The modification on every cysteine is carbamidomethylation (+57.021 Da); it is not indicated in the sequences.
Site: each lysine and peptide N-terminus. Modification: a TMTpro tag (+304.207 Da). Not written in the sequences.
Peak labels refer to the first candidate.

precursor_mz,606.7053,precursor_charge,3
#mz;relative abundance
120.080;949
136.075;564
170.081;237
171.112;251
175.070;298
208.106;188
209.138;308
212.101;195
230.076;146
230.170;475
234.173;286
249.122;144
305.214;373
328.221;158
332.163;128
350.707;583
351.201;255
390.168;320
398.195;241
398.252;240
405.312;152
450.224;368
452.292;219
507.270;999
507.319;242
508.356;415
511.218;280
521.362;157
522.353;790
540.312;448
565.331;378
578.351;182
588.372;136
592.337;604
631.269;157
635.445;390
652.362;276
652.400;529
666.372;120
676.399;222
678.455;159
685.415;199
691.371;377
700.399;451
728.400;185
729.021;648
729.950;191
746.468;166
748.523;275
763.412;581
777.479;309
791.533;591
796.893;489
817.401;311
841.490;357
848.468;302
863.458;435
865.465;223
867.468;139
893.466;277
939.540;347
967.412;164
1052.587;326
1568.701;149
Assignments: {"Y immonium": 136.075, "cleaved tag": 305.214, "y2": 522.353, "b2": 565.331, "y3": 635.445, "a3": 700.399, "b3": 728.400, "y4": 748.523, "b4-CH4SO": 777.479, "b4": 841.490, "b6-H2O": 1052.587}
Rank 1: M(+15.99)IYLQTLLAK
Confidence in the match: firm
Runners-up: none
Elemental formula: C72[13C]14H146N14[15N]4O21S
Backbone bonds with an ion: 6 of 9
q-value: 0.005
Taxon: Homo sapiens

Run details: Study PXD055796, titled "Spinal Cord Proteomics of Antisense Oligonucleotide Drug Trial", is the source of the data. Taxonomy: Homo sapiens. Post-mortem spinal cord tissue from C9orf72 ALS patients treated with the antisense oligonucleotide BIIB078, untreated C9orf72 ALS cases and controls was profiled by global proteomics to assess target engagement and proteome changes. Samples were TMT-multiplexed in two batches, each fractionated offline by high-pH reversed-phase chromatography. Urea lysis, LysC/trypsin digestion, HLB desalting, TMT labelling with a pooled internal standard per batch, high-pH reversed-phase offline fractionation, nano C18 180-min gradient, data-dependent HCD MS/MS on Orbitrap Astral. Sample conditions: run type: fraction series; material: spinal cord tissue; extract: high-pH reversed-phase peptide fraction; fraction: 62. The protein sample was treated with trypsin for digestion. MS2 spectra: HCD, acquired on Orbitrap Astral.